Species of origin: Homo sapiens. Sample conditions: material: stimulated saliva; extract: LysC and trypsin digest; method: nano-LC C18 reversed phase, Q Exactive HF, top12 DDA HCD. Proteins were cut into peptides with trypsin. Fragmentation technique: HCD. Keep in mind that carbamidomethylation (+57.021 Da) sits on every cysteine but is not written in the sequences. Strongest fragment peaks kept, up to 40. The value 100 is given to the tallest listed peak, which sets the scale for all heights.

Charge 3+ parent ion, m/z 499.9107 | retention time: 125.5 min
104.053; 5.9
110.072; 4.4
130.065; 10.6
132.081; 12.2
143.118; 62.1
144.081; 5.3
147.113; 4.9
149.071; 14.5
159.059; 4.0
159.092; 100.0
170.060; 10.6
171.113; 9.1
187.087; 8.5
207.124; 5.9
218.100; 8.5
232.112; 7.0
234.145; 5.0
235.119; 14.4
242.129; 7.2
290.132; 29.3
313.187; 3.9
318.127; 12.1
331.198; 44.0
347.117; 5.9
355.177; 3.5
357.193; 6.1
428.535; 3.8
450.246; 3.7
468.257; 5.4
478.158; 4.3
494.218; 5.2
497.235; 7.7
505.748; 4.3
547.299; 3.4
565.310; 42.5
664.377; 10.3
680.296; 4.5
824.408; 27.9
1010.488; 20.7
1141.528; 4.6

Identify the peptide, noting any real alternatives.
GIWMWCVPHPSK, probability 99%

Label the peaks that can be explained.
104.053 Imm-M; 110.072 Imm-H; 143.118 a2; 147.113 y1; 159.092 Imm-W; 171.113 b2; 207.124 int(PH-CO); 234.145 y2; 235.119 int(PH); 290.132 int(WM-CO); 313.187 y3-H2O; 318.127 int(WM); 331.198 y3; 347.117 int(WC); 357.193 b3; 450.246 y4-H2O; 468.257 y4; 478.158 int(MWC); 494.218 int(CVPH); 497.235 y8-NH3++; 505.748 y8++; 547.299 y5-H2O; 565.310 y5; 664.377 y6; 824.408 y7; 1010.488 y8; 1141.528 y9

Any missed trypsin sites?
Zero missed sites.

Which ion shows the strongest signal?
m/z: 159.092 | Ion: Imm-W | Description: the immonium ion of tryptophan

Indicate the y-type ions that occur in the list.
y1, y2, y3, y4, y5, y6, y7, y8 and y9.